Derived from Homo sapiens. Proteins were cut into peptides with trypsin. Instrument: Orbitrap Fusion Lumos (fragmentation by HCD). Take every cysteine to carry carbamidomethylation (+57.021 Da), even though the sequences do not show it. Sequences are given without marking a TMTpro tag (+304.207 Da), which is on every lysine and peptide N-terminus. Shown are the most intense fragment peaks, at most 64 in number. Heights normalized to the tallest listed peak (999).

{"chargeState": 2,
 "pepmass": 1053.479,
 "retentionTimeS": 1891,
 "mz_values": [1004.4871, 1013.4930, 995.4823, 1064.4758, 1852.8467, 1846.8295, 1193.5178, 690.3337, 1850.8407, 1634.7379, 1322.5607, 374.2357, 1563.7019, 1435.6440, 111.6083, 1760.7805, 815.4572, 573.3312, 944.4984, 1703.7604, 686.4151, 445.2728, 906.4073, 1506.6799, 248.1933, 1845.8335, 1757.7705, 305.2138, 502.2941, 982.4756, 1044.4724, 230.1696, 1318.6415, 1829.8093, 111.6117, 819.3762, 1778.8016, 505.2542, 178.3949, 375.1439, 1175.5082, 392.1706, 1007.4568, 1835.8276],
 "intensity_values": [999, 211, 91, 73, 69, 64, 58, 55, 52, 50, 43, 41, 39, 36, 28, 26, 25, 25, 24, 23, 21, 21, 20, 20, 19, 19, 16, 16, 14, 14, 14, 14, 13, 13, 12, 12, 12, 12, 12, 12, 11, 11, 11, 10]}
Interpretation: S[Phospho]AGALEEGTSEGQLCGR [high]
Modifications: phosphorylation on S1; Formula: C75[13C]7H138N23[15N]2O35PS; Calculated mass: 2104.9421 Da; Explained intensity: 69%; Cleavages seen: 13 of 16; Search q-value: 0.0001; Species: Homo sapiens
Interpreted peaks: 305.2138 (intact tag); 375.1439 (y3-NH3); 392.1706 (y3); 445.2728 (b2-H3PO4); 502.2941 (b3-H3PO4); 505.2542 (y4); 573.3312 (b4-H3PO4); 686.4151 (b5-H3PO4); 690.3337 (y6); 815.4572 (b6-H3PO4); 819.3762 (y7); 906.4073 (y8); 944.4984 (b7-H3PO4); 1004.4871 (precursor-H3PO4(2+)); 1007.4568 (y9); 1044.4724 (precursor-H2O(2+)); 1064.4758 (y10); 1175.5082 (y11-H2O); 1193.5178 (y11); 1318.6415 (b11-H3PO4); 1322.5607 (y12); 1435.6440 (y13); 1506.6799 (y14); 1563.7019 (y15); 1634.7379 (y16)